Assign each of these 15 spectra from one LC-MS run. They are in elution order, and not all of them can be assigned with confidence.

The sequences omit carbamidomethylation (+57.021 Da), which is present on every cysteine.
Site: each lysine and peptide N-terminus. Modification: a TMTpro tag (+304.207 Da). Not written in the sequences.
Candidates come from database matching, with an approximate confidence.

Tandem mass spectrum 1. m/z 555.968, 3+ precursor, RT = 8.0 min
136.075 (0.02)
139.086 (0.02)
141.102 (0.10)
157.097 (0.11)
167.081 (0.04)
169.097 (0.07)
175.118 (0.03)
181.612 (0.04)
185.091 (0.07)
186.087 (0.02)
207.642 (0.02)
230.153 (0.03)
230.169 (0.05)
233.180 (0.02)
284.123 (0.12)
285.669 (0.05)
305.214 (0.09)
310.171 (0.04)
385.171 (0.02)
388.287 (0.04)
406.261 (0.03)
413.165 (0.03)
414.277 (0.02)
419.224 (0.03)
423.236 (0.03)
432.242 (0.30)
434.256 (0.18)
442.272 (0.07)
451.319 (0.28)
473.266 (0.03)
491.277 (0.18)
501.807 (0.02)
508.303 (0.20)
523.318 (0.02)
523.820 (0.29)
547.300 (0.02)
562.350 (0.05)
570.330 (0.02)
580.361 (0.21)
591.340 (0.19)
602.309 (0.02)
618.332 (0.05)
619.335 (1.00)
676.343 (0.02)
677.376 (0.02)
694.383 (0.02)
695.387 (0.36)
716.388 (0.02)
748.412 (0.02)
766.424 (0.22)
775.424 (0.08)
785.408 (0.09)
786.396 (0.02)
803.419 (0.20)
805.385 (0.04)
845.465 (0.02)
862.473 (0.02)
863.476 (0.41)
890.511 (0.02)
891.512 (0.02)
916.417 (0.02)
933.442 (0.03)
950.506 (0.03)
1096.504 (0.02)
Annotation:
619.34  b3
863.48  y5
695.39  y3
432.24  y5²⁺
451.32  y1
766.42  y4
580.36  y2
803.42  b5
591.34  a3
434.26  b1
491.28  b2
284.12  int. PAD
157.10  int. PS-CO
141.10  int. PA-CO
785.41  b5-H2O
305.21  whole tag
775.42  a5
169.10  int. PA
185.09  int. PS
562.35  y2-H2O
167.08  int. PS-H2O
413.17  int. PADE
423.24  y5-H2O²⁺
950.51  y6
406.26  a1
473.27  b2-H2O
602.31  b3-NH3
786.40  b5-NH3
186.09  int. GQ
748.41  y4-H2O
677.38  y3-H2O
716.39  b4
845.47  y5-H2O
Candidate sequences:
  EGQPSPADEK	almost certain, 99%
Formula: C59[13C]14H118N14[15N]4O25
Bonds covered: 9 of 9
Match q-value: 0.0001

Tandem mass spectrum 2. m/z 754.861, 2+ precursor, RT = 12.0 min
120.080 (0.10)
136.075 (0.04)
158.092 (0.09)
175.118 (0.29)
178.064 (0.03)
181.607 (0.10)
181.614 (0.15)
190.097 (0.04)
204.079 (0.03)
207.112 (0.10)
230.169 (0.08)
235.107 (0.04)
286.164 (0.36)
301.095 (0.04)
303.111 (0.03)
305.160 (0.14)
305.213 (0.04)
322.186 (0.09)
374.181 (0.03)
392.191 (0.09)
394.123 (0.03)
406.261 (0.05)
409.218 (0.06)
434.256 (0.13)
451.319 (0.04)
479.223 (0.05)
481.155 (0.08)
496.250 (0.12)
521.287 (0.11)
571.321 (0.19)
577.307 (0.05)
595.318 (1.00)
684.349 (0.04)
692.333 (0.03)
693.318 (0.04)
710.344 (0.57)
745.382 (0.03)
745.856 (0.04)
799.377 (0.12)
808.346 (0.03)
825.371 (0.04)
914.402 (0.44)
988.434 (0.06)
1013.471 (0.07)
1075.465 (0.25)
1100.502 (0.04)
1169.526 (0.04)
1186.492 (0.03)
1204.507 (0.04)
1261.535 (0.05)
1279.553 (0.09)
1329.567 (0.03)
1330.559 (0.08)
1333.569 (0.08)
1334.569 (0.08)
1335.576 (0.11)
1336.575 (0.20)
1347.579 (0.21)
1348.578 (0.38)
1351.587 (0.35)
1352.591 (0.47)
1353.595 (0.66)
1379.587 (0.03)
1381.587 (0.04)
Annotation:
595.32  y5
710.34  y6
914.40  b5
175.12  y1
1075.47  y9
305.16  y2-NH3
434.26  b1
496.25  y4
799.38  b4
521.29  b2
207.11  int. SF-CO
120.08  imm. F
392.19  y3-NH3
322.19  y2
158.09  y1-NH3
481.16  int. SYDD
1013.47  b6
988.43  y8
409.22  y3
479.22  y4-NH3
577.31  y5-H2O
406.26  a1
684.35  b3
1100.50  b7
693.32  y6-NH3
825.37  y7
1169.53  b8-H2O
136.08  imm. Y
305.21  whole tag
745.86  prec-H2O²⁺
235.11  int. SF
394.12  int. YDD
692.33  y6-H2O
808.35  y7-NH3
Candidate sequences:
  ESYDDVSSFR	almost certain, 99%
Formula: C59[13C]7H98N14[15N]2O24
Bonds covered: 9 of 9
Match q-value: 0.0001

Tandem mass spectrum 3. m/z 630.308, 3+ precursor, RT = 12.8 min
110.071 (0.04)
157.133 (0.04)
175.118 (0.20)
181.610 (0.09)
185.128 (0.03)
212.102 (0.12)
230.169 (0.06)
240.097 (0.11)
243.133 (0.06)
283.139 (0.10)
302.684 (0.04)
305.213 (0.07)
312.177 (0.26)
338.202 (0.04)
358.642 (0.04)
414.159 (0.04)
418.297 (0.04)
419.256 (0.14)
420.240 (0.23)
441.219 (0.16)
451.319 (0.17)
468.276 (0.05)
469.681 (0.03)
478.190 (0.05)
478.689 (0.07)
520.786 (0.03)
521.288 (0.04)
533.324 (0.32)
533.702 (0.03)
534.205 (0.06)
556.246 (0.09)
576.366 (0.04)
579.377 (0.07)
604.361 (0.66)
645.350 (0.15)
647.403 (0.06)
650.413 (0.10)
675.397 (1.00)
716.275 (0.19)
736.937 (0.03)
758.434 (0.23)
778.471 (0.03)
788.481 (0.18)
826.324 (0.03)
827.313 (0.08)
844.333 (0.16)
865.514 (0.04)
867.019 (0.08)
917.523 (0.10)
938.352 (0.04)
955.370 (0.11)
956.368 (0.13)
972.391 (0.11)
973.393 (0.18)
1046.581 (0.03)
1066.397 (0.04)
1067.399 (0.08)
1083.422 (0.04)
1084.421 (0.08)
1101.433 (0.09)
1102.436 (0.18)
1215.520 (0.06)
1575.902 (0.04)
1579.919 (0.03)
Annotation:
675.40  b4
604.36  b3
533.32  b2
312.18  y2
420.24  b1
175.12  y1
716.28  y5
788.48  b5
844.33  y6
441.22  y3
956.37  y7-NH3 M+1
955.37  y7-NH3
972.39  y7
917.52  b6
1101.43  y8
556.25  y4
827.31  y6-NH3
305.21  whole tag
647.40  a4
243.13  int. LE
478.19  y7-NH3²⁺
576.37  a3
358.64  y5²⁺
157.13  int. LA-CO
110.07  imm. H
414.16  y6-NH3²⁺
1083.42  y8-H2O
185.13  int. LA
826.32  y6-H2O
Candidate sequences:
  DLAALEQQCDEHR	almost certain, 99%
Formula: C71[13C]7H126N22[15N]2O28S
Bonds covered: 12 of 12
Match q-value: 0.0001

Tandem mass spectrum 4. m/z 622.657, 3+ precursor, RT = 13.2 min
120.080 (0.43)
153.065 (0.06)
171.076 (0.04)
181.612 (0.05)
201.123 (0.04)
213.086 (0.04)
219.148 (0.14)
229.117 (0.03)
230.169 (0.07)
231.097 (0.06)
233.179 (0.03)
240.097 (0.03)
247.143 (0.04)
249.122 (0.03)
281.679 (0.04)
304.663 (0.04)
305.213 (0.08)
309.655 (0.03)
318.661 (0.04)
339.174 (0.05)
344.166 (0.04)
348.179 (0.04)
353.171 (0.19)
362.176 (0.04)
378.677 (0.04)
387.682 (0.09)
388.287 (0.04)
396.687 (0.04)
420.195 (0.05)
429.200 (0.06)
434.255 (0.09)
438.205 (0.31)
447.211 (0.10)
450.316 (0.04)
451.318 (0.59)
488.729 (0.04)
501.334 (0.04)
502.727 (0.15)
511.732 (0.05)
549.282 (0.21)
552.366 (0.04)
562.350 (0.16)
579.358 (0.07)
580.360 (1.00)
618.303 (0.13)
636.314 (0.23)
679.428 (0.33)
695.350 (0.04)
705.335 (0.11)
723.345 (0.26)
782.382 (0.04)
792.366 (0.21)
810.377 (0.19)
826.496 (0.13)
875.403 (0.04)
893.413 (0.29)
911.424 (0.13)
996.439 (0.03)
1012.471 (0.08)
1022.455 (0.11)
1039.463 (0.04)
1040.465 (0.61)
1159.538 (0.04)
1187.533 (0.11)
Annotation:
580.36  y2
1040.47  b7
451.32  y1
120.08  imm. F
679.43  y3
893.41  b6-H2O
723.35  b4
636.31  b3
549.28  b2
792.37  b5-H2O
810.38  b5
562.35  y2-H2O
219.15  int. FV-CO
826.50  y4
618.30  b3-H2O
911.42  b6
1022.46  b7-H2O
1187.53  b8
705.34  b4-H2O
434.26  b1
305.21  whole tag
1012.47  a7
231.10  int. TE
213.09  int. TE-H2O
201.12  int. VE-CO
1159.54  a8
281.68  y2-H2O²⁺
695.35  a4
782.38  a5
247.14  int. FV
229.12  int. VE
Candidate sequences:
  EDSSSTEFVEK	almost certain, 99%
Formula: C68[13C]14H130N14[15N]4O30
Bonds covered: 10 of 10
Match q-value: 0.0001

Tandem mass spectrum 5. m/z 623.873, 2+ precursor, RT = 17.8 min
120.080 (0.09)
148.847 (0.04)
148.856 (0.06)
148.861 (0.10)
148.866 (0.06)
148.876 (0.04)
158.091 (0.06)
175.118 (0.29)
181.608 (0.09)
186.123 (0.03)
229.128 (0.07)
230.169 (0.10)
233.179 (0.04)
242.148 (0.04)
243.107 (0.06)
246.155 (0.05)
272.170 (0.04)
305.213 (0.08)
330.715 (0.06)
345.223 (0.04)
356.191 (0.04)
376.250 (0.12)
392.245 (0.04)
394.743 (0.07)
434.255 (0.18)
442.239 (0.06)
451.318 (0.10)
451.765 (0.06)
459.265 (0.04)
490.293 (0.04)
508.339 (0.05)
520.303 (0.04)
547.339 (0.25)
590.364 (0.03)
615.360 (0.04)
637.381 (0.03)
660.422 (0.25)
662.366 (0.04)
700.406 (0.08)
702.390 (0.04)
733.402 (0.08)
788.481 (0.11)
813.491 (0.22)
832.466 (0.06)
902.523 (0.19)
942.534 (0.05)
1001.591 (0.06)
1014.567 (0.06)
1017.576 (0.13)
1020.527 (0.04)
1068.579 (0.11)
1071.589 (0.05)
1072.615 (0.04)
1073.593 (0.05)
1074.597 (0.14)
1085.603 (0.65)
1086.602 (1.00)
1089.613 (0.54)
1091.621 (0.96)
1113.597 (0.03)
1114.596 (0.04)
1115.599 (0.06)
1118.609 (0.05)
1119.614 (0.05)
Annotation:
175.12  y1
547.34  b2
660.42  b3
813.49  y7
902.52  b5
434.26  b1
788.48  b4
305.21  whole tag
700.41  y6
229.13  y2-NH3
1001.59  b6
442.24  y4-NH3
158.09  y1-NH3
246.16  y2
459.27  y4
615.36  prec-NH3²⁺
356.19  int. LQN
345.22  y3
Candidate sequences:
  EILQNVAR	almost certain, 99%
Formula: C48[13C]7H96N14[15N]2O16
Bonds covered: 7 of 7
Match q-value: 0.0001

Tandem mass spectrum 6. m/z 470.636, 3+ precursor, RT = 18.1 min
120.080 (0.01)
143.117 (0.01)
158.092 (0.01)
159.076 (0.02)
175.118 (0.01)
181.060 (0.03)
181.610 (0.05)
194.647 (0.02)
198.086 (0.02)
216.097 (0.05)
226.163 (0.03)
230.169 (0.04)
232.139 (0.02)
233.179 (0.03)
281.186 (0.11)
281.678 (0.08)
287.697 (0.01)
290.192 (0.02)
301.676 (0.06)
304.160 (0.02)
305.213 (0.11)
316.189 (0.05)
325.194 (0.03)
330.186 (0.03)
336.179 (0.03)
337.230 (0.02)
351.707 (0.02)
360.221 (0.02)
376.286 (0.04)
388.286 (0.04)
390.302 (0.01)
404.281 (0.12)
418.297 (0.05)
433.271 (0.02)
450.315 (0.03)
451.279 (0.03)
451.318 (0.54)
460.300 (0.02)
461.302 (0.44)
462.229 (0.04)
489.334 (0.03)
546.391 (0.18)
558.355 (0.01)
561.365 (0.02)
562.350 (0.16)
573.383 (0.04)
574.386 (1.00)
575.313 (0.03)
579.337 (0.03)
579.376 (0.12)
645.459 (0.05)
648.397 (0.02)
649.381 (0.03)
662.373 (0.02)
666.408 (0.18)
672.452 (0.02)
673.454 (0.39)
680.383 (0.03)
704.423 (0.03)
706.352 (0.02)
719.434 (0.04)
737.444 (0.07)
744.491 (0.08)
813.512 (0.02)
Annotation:
574.39  b3
451.32  y1
461.30  b2
673.45  b4
546.39  a3
666.41  y3
562.35  y2-NH3
579.38  y2
404.28  b1
305.21  whole tag
281.68  y2-NH3²⁺
744.49  b5
737.44  y4
645.46  a4
216.10  int. SQ
376.29  a1
719.43  y4-H2O
325.19  y3-NH3²⁺
649.38  y3-NH3
226.16  y1²⁺
159.08  int. AS
360.22  y4-H2O²⁺
290.19  y2²⁺
198.09  int. SQ-H2O
561.37  y2-H2O
813.51  b6-H2O
648.40  y3-H2O
Candidate sequences:
  VGLVASQK	almost certain, 99%
Formula: C51[13C]14H114N12[15N]4O17
Bonds covered: 7 of 7
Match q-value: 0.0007

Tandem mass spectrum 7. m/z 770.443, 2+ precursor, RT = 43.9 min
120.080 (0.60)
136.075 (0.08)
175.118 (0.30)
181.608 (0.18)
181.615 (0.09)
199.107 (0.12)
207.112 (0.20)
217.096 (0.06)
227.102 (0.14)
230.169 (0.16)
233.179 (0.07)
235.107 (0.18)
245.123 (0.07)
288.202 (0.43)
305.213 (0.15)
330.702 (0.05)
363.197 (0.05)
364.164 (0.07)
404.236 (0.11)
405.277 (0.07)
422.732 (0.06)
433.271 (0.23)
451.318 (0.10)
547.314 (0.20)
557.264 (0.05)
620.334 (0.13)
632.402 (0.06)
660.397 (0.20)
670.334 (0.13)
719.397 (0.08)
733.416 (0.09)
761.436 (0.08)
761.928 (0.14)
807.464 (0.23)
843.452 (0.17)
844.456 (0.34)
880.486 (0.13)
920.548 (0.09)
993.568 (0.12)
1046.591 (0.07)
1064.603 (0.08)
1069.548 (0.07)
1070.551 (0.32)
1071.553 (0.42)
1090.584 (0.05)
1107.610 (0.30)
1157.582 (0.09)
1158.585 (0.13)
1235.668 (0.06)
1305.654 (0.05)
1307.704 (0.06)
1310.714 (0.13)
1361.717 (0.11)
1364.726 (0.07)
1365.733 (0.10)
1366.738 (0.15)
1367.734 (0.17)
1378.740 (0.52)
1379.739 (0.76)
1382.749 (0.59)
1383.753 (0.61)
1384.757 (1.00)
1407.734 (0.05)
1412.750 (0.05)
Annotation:
120.08  imm. F
175.12  y1
1107.61  y10
807.46  b4
433.27  b1
547.31  b2
660.40  b3
305.21  whole tag
761.93  prec-NH3²⁺
880.49  y8
620.33  y6
993.57  y9
920.55  b5
733.42  y7
761.44  prec-H2O²⁺
1064.60  b7
245.12  y2-NH3
405.28  a1
1046.59  b7-H2O
632.40  a3
1090.58  y10-NH3
363.20  y3
Candidate sequences:
  QNLFLGSLTSR	almost certain, 99%
Formula: C62[13C]7H115N17[15N]2O20
Bonds covered: 8 of 10
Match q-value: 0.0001

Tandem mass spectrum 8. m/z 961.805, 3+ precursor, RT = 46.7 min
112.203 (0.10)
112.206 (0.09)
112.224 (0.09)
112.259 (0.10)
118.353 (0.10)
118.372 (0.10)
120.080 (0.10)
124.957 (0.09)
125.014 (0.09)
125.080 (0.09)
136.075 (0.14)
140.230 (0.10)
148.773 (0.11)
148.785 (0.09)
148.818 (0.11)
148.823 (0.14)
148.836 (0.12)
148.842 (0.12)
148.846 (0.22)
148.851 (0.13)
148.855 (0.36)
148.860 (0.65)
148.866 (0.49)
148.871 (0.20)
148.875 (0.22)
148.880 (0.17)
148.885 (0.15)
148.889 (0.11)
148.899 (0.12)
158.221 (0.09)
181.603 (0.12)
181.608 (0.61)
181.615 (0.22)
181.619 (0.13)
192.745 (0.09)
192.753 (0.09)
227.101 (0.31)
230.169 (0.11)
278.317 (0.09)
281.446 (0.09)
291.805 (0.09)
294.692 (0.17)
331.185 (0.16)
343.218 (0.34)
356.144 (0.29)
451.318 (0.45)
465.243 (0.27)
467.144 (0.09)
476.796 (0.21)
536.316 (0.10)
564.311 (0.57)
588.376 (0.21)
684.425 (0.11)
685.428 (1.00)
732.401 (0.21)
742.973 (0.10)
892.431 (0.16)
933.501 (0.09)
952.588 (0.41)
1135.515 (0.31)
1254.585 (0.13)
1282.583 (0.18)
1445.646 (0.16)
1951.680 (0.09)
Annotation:
685.43  y3
564.31  b2
451.32  y1
952.59  y6
343.22  y3²⁺
1135.52  b8
356.14  int. PEE
465.24  b1
732.40  b4
588.38  y2
476.80  y6²⁺
1282.58  b9
294.69  y2²⁺
892.43  b5
1445.65  b10
136.08  imm. Y
1254.59  a9
120.08  imm. F
536.32  a2
Candidate sequences:
  CVPACGEGFYPEEMPGLPHK	almost certain, 99%
Formula: C116[13C]14H197N27[15N]4O36S3
Bonds covered: 11 of 19
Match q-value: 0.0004

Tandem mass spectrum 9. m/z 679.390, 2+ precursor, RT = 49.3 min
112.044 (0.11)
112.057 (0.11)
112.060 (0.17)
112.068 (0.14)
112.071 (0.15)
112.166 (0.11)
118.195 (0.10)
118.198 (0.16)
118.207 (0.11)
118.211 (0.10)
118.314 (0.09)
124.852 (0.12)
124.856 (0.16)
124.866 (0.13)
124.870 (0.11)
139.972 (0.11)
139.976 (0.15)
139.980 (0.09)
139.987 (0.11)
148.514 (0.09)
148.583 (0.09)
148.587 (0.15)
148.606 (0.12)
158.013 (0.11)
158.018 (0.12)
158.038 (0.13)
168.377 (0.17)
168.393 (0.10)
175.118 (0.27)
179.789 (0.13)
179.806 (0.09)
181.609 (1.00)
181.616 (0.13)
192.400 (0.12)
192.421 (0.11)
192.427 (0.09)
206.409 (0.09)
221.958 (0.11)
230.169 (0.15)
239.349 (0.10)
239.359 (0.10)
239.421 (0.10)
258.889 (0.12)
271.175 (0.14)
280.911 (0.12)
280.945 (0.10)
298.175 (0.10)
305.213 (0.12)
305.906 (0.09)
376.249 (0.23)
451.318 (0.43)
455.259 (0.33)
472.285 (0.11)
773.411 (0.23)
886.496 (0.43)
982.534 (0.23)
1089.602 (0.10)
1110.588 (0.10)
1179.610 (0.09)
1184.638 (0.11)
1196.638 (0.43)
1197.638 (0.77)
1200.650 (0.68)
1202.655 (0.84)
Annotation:
886.50  b5
455.26  y4-NH3
175.12  y1
982.53  y8
773.41  b4
376.25  b1
271.18  y2-NH3
305.21  whole tag
472.29  y4
Candidate sequences:
  AFSYLPSLR	highly likely, 95%
Formula: C58[13C]7H101N13[15N]2O16
Bonds covered: 4 of 8
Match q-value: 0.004

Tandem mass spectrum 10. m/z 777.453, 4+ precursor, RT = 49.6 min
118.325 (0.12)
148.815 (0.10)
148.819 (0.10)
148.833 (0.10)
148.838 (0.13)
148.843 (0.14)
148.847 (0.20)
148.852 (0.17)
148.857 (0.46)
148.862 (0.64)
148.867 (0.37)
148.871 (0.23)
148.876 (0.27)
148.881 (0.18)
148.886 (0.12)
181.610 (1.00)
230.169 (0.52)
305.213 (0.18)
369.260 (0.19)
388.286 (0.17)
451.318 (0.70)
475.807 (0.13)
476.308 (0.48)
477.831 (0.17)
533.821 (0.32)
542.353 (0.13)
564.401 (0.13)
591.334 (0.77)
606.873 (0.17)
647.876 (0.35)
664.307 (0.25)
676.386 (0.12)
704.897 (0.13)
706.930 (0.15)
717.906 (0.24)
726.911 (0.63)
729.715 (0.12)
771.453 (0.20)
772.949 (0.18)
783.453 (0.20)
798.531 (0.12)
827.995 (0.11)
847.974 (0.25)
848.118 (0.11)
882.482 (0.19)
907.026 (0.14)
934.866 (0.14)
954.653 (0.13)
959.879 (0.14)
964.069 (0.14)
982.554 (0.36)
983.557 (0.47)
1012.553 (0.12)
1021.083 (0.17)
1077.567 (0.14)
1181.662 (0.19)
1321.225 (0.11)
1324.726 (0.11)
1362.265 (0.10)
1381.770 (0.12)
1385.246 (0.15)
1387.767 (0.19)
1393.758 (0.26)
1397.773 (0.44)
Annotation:
591.33  b5²⁺
451.32  y1
726.91  b8²⁺
476.31  b3²⁺
647.88  b6²⁺
533.82  b4²⁺
847.97  b10²⁺
717.91  b8-H2O²⁺
771.45  y8²⁺
783.45  b9²⁺
369.26  b1²⁺
882.48  b11-H2O²⁺
1181.66  b5
305.21  whole tag
772.95  prec-H2O⁴⁺
477.83  y3²⁺
1021.08  y13²⁺
606.87  y5²⁺
706.93  y7²⁺
907.03  y11²⁺
542.35  y4²⁺
954.65  y3
676.39  b7²⁺
1012.55  b13²⁺
828.00  y9²⁺
Candidate sequences:
  KVDDDLGTIESLEEAKK	almost certain, 99%
Formula: C112[13C]28H236N24[15N]8O44
Bonds covered: 13 of 16
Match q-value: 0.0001

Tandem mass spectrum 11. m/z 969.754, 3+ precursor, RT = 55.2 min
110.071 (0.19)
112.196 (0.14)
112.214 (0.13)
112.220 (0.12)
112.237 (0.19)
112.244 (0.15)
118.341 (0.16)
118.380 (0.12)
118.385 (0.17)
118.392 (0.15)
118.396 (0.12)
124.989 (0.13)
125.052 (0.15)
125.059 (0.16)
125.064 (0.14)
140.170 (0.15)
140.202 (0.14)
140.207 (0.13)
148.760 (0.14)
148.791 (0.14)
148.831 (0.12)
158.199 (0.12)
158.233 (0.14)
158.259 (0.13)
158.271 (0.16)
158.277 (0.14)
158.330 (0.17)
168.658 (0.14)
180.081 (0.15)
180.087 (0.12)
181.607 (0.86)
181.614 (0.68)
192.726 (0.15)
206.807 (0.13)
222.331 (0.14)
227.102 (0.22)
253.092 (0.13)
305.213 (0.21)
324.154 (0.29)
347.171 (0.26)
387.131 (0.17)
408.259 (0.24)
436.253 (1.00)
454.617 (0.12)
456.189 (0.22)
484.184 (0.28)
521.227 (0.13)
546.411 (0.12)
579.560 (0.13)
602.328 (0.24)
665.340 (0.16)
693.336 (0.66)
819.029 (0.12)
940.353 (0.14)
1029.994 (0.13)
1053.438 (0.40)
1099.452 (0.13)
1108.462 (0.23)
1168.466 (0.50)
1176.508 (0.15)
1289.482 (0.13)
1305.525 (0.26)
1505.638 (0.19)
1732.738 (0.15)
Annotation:
436.25  b1
693.34  b3
1168.47  y8
1053.44  y7
324.15  int. PPE
484.18  int. CPPE
1305.53  y9
408.26  a1
305.21  whole tag
110.07  imm. H
1505.64  y11
387.13  int. PEC
665.34  a3
1176.51  b7
940.35  y6
1099.45  y17-NH3²⁺
521.23  y3
Candidate sequences:
  MPCPPECPESLHDLMCQCWR	highly likely, 90%
Formula: C115[13C]7H188N32[15N]2O36S6
Bonds covered: 9 of 19
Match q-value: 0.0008

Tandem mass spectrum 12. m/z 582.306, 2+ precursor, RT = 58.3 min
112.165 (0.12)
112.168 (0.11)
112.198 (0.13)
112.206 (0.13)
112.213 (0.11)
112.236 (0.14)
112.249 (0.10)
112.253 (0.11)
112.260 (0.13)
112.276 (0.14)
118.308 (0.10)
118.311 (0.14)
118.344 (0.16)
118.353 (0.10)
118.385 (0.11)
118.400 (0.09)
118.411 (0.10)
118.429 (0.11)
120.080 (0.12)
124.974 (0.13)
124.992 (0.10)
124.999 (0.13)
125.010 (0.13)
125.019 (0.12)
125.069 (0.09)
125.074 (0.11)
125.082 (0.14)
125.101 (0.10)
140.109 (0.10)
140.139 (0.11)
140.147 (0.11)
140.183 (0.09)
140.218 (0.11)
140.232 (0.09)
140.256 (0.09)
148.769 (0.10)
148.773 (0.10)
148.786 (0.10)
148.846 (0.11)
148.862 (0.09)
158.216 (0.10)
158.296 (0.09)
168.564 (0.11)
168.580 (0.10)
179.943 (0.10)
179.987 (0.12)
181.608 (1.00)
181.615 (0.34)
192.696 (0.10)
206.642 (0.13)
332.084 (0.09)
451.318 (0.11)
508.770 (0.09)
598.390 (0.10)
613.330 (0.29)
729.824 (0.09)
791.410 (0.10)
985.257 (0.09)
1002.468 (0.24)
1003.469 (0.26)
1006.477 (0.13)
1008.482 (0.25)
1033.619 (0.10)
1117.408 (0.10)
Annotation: -
Candidate sequences: unidentified

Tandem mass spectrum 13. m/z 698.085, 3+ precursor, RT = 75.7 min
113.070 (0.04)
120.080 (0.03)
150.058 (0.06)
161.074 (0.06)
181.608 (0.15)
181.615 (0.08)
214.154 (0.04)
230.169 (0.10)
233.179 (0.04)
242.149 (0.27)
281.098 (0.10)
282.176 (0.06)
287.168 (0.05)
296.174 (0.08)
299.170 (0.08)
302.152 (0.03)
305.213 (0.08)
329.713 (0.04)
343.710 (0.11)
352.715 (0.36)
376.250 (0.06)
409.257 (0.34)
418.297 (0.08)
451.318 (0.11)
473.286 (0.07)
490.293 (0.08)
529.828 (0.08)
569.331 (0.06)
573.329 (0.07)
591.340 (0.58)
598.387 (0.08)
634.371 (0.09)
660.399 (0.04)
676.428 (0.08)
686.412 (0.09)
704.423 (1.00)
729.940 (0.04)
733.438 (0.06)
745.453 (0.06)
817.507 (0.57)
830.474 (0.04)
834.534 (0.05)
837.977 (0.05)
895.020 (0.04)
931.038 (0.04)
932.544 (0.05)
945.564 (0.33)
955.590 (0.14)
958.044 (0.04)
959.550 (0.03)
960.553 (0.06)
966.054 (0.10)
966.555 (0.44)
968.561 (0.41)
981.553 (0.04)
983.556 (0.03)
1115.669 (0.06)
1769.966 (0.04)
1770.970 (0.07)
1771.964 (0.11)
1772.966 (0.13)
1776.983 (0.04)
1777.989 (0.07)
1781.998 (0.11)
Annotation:
955.59  y5
451.32  y1
634.37  b3
418.30  b1
598.39  y2
305.21  whole tag
569.33  b7²⁺
745.45  y3
733.44  b4
837.98  y11²⁺
981.55  b6
729.94  y9²⁺
120.08  imm. F
Candidate sequences:
  LSEVTFRPLFFK	highly likely, 90%
Formula: C89[13C]14H160N18[15N]4O23
Bonds covered: 8 of 11
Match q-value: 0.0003

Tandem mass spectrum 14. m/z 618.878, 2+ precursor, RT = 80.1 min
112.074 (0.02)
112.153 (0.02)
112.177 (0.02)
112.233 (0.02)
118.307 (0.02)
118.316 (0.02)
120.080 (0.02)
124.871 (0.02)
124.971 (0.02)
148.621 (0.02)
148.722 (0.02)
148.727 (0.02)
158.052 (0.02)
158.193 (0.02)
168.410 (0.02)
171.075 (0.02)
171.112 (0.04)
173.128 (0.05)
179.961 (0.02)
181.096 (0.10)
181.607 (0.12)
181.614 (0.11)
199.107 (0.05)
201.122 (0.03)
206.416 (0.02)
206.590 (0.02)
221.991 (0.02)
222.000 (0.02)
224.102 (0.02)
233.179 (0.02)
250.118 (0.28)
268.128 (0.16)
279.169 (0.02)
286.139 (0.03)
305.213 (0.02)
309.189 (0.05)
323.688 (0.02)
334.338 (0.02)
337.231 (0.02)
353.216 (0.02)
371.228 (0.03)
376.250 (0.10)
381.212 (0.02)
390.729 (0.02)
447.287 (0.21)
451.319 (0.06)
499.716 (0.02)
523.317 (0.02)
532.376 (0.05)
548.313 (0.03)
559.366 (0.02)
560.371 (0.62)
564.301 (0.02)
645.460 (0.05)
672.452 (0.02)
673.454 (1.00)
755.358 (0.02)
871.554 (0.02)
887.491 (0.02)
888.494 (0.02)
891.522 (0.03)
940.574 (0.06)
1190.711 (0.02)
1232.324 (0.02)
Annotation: -
Candidate sequences: no peptide assigned

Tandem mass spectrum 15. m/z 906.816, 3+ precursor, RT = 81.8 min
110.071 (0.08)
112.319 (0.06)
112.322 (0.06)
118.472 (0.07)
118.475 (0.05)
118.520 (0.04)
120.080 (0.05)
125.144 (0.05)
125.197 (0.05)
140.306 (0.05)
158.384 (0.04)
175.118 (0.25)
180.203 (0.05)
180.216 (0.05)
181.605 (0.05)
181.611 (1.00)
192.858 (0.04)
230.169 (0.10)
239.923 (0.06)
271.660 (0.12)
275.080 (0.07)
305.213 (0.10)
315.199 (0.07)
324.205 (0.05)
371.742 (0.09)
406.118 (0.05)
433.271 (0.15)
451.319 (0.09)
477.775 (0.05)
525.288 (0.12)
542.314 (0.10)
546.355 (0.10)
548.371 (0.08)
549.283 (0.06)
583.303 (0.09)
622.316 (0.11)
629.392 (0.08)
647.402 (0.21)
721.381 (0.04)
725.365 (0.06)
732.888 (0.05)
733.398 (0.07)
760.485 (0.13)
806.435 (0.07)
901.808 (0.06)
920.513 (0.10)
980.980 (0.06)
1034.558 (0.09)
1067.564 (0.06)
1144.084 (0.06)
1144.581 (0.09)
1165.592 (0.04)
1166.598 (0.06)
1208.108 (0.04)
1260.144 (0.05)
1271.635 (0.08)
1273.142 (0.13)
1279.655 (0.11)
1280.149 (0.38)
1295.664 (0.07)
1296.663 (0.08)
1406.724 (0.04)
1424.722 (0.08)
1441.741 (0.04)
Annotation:
175.12  y1
647.40  b3
433.27  b1
760.49  b4
271.66  y4²⁺
525.29  y4-NH3
920.51  b5
546.36  b2
305.21  whole tag
542.31  y4
1034.56  b6
1296.66  y12-NH3 M+1
629.39  b3-H2O
1295.66  y12-NH3
725.37  y6-NH3
1166.60  b7 M+1
406.12  int. CNM
477.78  y8²⁺
1165.59  b7
Candidate sequences:
  QLTICNMLQGATELVAEPNRR	almost certain, 99%
Formula: C108[13C]7H197N33[15N]2O36S2
Bonds covered: 10 of 20
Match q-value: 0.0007

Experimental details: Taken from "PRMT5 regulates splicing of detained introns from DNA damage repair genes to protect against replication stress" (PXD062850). The material is from Homo sapiens. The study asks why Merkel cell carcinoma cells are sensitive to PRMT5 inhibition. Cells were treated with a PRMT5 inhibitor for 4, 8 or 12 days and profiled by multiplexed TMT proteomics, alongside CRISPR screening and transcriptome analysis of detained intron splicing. The sample: material: Merkel cell carcinoma cells. Digestion protease: trypsin. Spectra from Orbitrap Eclipse, fragmentation method HCD.